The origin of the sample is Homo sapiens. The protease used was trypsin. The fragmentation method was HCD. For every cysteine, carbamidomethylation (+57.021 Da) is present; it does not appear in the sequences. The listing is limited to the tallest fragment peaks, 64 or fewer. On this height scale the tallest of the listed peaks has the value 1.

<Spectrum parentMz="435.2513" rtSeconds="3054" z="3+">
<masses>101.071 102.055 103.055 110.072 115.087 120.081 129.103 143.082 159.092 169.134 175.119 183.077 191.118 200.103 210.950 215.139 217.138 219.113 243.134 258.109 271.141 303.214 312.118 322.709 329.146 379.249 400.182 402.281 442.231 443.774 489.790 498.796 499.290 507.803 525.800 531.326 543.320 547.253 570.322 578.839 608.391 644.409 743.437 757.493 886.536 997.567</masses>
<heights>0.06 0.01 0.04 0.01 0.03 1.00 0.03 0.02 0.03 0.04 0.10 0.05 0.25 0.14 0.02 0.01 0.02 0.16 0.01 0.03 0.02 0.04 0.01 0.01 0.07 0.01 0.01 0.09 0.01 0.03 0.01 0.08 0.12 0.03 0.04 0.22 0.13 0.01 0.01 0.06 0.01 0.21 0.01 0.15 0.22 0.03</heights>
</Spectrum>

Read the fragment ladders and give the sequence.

The neutral mass calculated from the precursor m/z 435.2513 and charge 3+ is 1302.732 Da.

y series read C-terminus first; origin at water plus a proton (19.018):
y1 175.119: +156.101 = R
y2 303.214: +128.095 = K
y3 402.281: +99.067 = V
y4 531.326: +129.045 = E
y5 644.409: +113.083 = L/I
y6 757.493: +113.084 = L/I
y7 886.536: +129.043 = E
What is left from the last y ion to MH+: 417.20 = residues not identified by this step

b series, N-terminal residue first, counted from a proton (1.007):
b2 219.113: +218.106 = tentatively A + F, order unknown
b? 547.253: +328.140 = residues not identified by this step

Joining the ladders at b 219.113 and y 886.536: 199.10 = tentatively A + Q, order unknown

These steps get as far as {218.106}{199.10}ELLEVKR, leaving the gaps open. L = Leu or Ile.

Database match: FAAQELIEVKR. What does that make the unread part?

218.106 = FA (calculated 218.106)
199.10 = AQ (calculated 199.096)
The peptide's calculated mass is 1302.730 Da.

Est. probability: 0.99
Matched peaks: 101.071 [imm(Q)]; 102.055 [imm(E)]; 115.087 [AA-CO internal]; 120.081 [imm(F)]; 143.082 [AA internal]; 175.119 [y1]; 191.118 [a2]; 200.103 [AQ internal]; 215.139 [EL-CO internal]; 219.113 [b2]; 243.134 [EL internal]; 258.109 [QE internal]; 271.141 [AAQ internal]; 303.214 [y2]; 322.709 [y5 2+]; 329.146 [AQE internal]; 379.249 [y6 2+]; 400.182 [AAQE internal]; 402.281 [y3]; 442.231 [AQEL internal]; 443.774 [y7 2+]; 498.796 [y8-H2O 2+]; 499.290 [y8-NH3 2+]; 507.803 [y8 2+]; 531.326 [y4]; 543.320 [y9 2+]; 547.253 [b5]; 570.322 [y10-NH3 2+]; 578.839 [y10 2+]; 644.409 [y5]; 757.493 [y6]; 886.536 [y7]; 997.567 [y8-NH3]